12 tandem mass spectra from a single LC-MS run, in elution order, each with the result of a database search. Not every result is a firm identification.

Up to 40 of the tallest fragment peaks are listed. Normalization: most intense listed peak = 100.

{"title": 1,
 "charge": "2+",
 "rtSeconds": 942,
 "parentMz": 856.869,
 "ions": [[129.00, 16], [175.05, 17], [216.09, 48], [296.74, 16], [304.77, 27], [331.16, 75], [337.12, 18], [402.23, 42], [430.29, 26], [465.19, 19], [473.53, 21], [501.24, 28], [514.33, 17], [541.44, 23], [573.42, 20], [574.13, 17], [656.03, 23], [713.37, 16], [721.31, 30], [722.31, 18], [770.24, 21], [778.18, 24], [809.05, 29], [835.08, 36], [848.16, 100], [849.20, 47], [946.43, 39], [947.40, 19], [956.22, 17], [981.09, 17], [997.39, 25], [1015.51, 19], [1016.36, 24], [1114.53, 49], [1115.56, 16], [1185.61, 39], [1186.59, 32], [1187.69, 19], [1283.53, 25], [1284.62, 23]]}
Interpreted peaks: y3 +CSK 337.12 | y4 +Q 465.19 | y6 +QQ 721.31 | y8 +PQ 946.43 | y11 +AVS[+79.9663] 1283.53 | b2 +SQ 216.09 | b3 +D 331.16 | b4 +V 430.29 | b5 +A 501.24 | y1-H2O 129.00 | y9-H3PO4 1015.51 | y10-H3PO4 1114.53 | y11-H3PO4 1185.61 | a4 402.23 | p-H2O++ 848.16 | y6 M+1 722.31 | y8 M+1 947.40 | y10-H3PO4 M+1 1115.56 | y11-H3PO4 M+1 1186.59
Top candidate: SQDVAVS[+79.9663]PQQQQCSK [0.90]

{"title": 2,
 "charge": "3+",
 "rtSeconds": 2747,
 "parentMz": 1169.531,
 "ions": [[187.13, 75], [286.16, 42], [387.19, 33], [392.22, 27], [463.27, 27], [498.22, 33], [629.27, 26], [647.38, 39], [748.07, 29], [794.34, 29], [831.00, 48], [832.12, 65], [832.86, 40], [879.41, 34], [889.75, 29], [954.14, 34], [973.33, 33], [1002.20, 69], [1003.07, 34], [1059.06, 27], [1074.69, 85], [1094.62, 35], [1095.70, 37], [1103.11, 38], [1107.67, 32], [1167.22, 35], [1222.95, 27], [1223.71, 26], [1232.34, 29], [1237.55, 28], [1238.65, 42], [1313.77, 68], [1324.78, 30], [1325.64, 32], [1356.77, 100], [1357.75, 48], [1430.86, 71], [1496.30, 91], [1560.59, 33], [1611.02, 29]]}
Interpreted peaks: y4 392.22 | y5 +A 463.27 | y9 879.41 | y11 +SK 1094.62 | y13 +TE 1324.78 | y15++ +AV 748.07 | y17++ +PA 832.12 | y18++ +D 889.75 | y20++ +PK 1002.20 | y22++ +SN(deam) 1103.11 | y24++ +EE 1232.34 | y25++ +Y 1313.77 | y27++ +FS 1430.86 | y28++ +M 1496.30 | y29++ +E 1560.59 | y30++ +T 1611.02 | y30+++ 1074.69 | y31+++ +V 1107.67 | b2 +GE 187.13 | b3 +V 286.16 | b4 +T 387.19 | b6 +EM 647.38 | b7 +F 794.34 | b5-H2O 498.22 | b6-H2O 629.27
Top candidate: GEVTEMFSYEESN(deam)PKDPAAVTESKEGTEASASK [0.75]

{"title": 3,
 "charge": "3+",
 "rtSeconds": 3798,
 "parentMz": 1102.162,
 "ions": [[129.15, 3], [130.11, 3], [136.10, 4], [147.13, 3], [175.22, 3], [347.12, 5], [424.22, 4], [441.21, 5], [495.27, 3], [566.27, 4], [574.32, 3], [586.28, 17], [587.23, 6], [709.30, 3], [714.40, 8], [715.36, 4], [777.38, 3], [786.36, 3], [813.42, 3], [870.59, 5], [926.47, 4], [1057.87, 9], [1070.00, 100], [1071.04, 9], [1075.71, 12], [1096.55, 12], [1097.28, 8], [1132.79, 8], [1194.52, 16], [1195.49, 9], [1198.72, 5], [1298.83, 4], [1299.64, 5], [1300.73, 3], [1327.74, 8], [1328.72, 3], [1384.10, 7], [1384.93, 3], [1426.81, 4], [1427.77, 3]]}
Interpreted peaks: y1 +K 147.13 | y5 495.27 | y6 +A 566.27 | y17++ 870.59 | y21++ 1097.28 | y24++ +WES 1298.83 | b6 709.30 | y1-H2O 129.15 | b4-H3PO4 441.21 | p-H3PO4+++ 1070.00 | p-H2O+++ 1096.55 | imm. Y 136.10
Top candidate: T(ph)RNSGIWESPELDRNLAEDASSTEAAGGYK [0.60]; alternatively TRNS(ph)GIWESPELDRNLAEDASSTEAAGGYK [0.25]

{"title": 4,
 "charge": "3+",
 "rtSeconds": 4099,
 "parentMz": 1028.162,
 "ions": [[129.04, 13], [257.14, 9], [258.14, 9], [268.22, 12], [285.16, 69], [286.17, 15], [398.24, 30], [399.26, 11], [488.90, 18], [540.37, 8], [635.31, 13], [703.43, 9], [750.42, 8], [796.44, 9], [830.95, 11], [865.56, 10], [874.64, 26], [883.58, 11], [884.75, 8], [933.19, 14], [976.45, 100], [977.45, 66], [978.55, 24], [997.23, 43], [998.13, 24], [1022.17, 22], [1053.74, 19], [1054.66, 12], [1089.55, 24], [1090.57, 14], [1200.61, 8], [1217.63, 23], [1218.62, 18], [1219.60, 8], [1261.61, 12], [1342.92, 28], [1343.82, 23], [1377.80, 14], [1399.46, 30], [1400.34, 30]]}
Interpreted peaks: y5 635.31 | y6 +D 750.42 | y8 +PE 976.45 | y8++ 488.90 | y9 +L 1089.55 | y10 +Q 1217.63 | y24++ 1342.92 | y25++ +I 1399.46 | b2 +FH 285.16 | b3 +I 398.24 | b12++ 703.43 | b14++ +VS 796.44 | b16++ +SS 883.58 | b18++ +VQ 997.23 | b19++ +L 1053.74 | y10-NH3 1200.61 | b16-H2O++ 874.64 | a2 257.14 | b17++ or y25+++ 933.19 | p-H2O+++ 1022.17 | b3 M+1 399.26 | y8 M+1 977.45 | y9 M+1 1090.57 | y10 M+1 1218.62
Top candidate: FHIYNGTRPCESVSSSVQLPEDELFAR at M+1 [0.35]

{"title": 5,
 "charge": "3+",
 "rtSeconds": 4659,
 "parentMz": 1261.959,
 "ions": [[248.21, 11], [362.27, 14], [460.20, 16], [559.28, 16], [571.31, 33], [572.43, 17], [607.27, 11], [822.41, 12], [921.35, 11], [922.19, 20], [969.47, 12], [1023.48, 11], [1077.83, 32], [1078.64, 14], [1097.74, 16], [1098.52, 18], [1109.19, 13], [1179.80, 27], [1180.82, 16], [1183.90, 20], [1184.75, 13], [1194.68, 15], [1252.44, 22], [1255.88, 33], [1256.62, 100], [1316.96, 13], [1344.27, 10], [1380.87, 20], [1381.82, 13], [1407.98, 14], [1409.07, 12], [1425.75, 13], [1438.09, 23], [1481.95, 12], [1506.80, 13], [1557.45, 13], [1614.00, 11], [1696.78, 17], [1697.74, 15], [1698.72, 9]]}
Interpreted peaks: y2 +TK 248.21 | y3 +N 362.27 | y5 +NM 607.27 | y7 +SQ 822.41 | y8 +F 969.47 | y9 +E 1098.52 | y12 +TIL 1425.75 | y18++ 1077.83 | y20++ +PD 1183.90 | y21++ +H 1252.44 | y22++ +E 1316.96 | y23++ +K 1380.87 | b4 460.20 | b5 +V 559.28 | b9 1023.48 | b20++ 1179.80 | b24++ 1407.98 | b28+++ 1097.74 | y30+++ or y10-NH3 1194.68 | p-H2O+++ 1255.88
Top candidate: MAQEVLTHLKEHPDAWTRVDTILEFSQNMNTK at M+1 [0.35]

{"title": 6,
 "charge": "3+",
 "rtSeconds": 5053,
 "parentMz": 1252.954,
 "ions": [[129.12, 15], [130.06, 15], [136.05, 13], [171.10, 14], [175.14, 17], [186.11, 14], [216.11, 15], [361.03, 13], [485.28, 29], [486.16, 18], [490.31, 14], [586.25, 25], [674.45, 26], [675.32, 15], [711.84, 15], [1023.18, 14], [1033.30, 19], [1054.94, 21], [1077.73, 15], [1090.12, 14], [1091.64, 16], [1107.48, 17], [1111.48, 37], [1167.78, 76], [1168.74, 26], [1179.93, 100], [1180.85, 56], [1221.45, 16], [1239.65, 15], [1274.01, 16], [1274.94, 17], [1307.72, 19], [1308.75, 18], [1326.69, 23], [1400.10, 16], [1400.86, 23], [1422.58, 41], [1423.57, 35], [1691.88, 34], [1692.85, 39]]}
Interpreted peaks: y1 +R 175.14 | y3 +VS 361.03 | y4 +E 490.31 | y9 1107.48 | y12 +PMS 1422.58 | y12++ 711.84 | y24++ 1400.10 | b19++ 1054.94 | b20++ +L 1111.48 | b21++ +L 1167.78 | y12 M+1 1423.57
Top candidate: TELISVSEVHPSRLQTTDNLLPMSPEEFDEVSR at M+1 [0.35]

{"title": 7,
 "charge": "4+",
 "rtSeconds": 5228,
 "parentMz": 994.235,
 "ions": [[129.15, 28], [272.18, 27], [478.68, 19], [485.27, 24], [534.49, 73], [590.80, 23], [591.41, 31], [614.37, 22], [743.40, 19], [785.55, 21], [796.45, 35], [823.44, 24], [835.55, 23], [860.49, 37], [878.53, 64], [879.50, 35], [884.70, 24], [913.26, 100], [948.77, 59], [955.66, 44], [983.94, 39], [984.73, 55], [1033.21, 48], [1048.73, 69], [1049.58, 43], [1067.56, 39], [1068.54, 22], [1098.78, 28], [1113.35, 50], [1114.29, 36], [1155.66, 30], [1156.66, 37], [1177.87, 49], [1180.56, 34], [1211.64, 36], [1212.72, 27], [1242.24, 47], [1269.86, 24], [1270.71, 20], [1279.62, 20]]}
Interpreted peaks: y10 1211.64 | y20++ 1098.78 | y21++ +N 1155.66 | y23++ +DL 1269.86 | b10 1067.56 | b10++ 534.49 | b11 +L 1180.56 | b11++ 590.80 | b12 +V 1279.62 | b20++ 1033.21 | y1-H2O 129.15 | b16-H2O++ 823.44 | b10 M+1 1068.54 | y10 M+1 1212.72
Top candidate: IQAEHSESGQLVGVDLNTGEPMVAAEVGVWDNYCVKK at M+1 [0.80]; alternatively IQAEHSESGQLVGVDLNTGEPMVAAEVGVWDN[+0.9840]YCVKK [0.05]; alternatively STVFKTTIPEEEEEEEEAAGVVVEEELFHQQGTPR [0.05]

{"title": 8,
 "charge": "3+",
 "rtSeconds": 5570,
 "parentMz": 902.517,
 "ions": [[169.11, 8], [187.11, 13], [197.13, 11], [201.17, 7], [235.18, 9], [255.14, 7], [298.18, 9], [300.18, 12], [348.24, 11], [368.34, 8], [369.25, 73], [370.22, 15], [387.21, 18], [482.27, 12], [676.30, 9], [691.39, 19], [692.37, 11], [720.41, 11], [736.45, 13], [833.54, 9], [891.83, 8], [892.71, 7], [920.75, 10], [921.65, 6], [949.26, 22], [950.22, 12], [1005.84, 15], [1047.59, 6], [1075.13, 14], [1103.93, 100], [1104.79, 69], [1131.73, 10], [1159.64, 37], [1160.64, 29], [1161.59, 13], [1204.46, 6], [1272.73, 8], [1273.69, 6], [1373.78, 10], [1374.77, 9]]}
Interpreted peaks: y3 +PPR 369.25 | y5++ +PK 298.18 | y6 +P 691.39 | y11 1159.64 | y12 +L 1272.73 | y13 +T 1373.78 | y18++ 920.75 | y19++ +G 949.26 | y20++ +I 1005.84 | y22++ +PV 1103.93 | y22+++ 736.45 | b2 +N(deam)A 187.11 | b3 +I 300.18 | b4 +S 387.21 | y2-NH3 255.14 | b2-H2O 169.11 | b5-H2O 482.27 | b22-H2O++ 1047.59 | y6 M+1 692.37 | y11 M+1 1160.64 | y12 M+1 1273.69 | y13 M+1 1374.77
Top candidate: N(deam)AISLPVIGGPQALTLPTAQAPPKPPR [0.95]

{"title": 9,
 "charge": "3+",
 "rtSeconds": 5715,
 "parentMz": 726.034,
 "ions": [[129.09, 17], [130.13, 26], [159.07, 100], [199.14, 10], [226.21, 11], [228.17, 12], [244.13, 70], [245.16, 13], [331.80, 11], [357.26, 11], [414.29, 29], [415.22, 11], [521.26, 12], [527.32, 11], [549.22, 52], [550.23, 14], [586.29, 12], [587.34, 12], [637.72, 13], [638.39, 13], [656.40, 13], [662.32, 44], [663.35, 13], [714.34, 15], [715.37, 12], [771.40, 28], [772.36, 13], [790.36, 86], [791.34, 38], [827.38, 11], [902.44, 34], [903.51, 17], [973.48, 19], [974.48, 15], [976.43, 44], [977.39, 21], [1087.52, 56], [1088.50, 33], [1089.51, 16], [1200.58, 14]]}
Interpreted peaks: y2 +PK 244.13 | y3 +L 357.26 | y4 +G 414.29 | y5 +I 527.32 | y6 +E 656.40 | y7 +D 771.40 | y8 +M 902.44 | y9 +A 973.48 | y10 +N 1087.52 | y11 +L 1200.58 | b5 549.22 | b6 +I 662.32 | b6++ 331.80 | b7 +Q 790.36 | b8 +W 976.43 | b11++ +LNA 637.72 | y1-H2O 129.09 | y1-NH3 130.13 | a5 521.26 | imm. W 159.07 | y4 M+1 415.22 | b5 M+1 550.23 | b6 M+1 663.35 | b7 M+1 791.34 | y8 M+1 903.51 | y9 M+1 974.48 | b8 M+1 977.39 | y10 M+1 1088.50
Top candidate: HTD(-h2o)NVIQWLNAMDEIGLPK [0.50]; alternatively HT(-h2o)DNVIQWLNAMDEIGLPK [0.35]

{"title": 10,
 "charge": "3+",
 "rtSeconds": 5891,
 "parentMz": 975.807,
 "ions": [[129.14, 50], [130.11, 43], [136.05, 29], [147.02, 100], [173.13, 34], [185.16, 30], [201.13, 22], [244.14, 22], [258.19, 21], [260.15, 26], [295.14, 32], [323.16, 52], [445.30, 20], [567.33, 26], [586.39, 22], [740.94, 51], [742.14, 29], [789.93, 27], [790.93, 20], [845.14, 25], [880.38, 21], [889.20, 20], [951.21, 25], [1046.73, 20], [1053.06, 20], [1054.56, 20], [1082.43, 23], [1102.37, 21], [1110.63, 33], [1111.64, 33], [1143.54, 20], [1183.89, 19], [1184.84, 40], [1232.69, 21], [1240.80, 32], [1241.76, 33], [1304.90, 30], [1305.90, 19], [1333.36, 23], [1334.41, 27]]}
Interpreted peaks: y1 +Q 147.02 | y2 +L 260.15 | y4 +QG 445.30 | y9 1046.73 | b2 +GA 129.14 | b4 +GH 323.16 | b19++ 1053.06 | b20++ +D 1110.63 | b20+++ 740.94 | b21++ +F 1183.89 | b21+++ 789.93 | b22++ +L 1240.80 | b23++ +Q 1304.90 | b24++ +G 1333.36 | b24+++ 889.20 | y18-H2O++ 1054.56 | imm. Y 136.05
Top candidate: GAGHPCYLDKPEEWHTGLLDFLQGLQ at M+1 [0.90]

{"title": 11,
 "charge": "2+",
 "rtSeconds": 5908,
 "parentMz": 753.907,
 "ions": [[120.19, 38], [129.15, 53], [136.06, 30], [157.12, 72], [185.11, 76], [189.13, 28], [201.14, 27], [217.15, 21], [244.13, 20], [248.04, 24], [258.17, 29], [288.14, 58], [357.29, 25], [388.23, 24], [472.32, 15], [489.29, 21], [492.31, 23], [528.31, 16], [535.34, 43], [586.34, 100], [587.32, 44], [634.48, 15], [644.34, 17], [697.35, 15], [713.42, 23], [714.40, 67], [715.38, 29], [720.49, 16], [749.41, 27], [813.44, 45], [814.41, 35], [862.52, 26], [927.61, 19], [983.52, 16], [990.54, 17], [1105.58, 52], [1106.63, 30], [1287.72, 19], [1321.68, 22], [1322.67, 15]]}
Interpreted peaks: y3 +LQK 388.23 | y4 +F 535.34 | y5 +V 634.48 | y6 +D 749.41 | y7 +L 862.52 | y8 +Q 990.54 | y9 +D 1105.58 | y11 +CI 1321.68 | b2 +AL 185.11 | b3 +C 288.14 | b6 +IDQ 644.34 | y1-H2O 129.15 | y2-NH3 258.17 | a2 157.12 | imm. F 120.19 | y9 M+1 1106.63 | y11 M+1 1322.67
Top candidate: ALCIDQLDVFLQK at M+1 [0.90]

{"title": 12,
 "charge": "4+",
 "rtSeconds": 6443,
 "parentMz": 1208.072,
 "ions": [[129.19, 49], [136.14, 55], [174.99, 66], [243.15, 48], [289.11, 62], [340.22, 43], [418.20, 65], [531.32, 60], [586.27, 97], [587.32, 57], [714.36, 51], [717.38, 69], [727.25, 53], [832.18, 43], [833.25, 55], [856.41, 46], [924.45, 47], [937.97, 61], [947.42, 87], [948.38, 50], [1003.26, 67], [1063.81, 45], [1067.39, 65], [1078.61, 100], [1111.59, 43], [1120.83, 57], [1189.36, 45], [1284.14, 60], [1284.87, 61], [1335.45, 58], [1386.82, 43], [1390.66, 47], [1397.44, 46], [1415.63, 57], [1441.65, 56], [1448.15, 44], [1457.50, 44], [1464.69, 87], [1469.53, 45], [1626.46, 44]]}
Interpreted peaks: y1 +R 174.99 | y2 +N 289.11 | y3 +E 418.20 | y4 +L 531.32 | y5 +W 717.38 | y6 +D 832.18 | y7 +D 947.42 | y8 +M 1078.61 | y10 +EQ 1335.45 | y11 +E 1464.69 | y24++ 1469.53 | b6 727.25 | b11 1284.87 | b17++ 1003.26 | b18++ +Q 1067.39 | b24++ 1397.44 | b28++ 1626.46 | imm. Y 136.14 | y7 M+1 948.38
Top candidate: KPKPEFPVYTPLETTYIQSYDHGTSIEEIEEQMDDWLENR at M+1 [0.90]

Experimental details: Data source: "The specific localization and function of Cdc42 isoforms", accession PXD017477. The sample under study is from Homo sapiens. Sample conditions: strain: HEK; material: cell lysate; extract: GFP-Trap immunoprecipitation, on-bead trypsin/LysC digest; time: 2 days after transfection. The digestion used trypsin. Mass spectrometer Orbitrap Fusion, fragmentation HCD. Fragment m/z values are accurate only to about 0.5.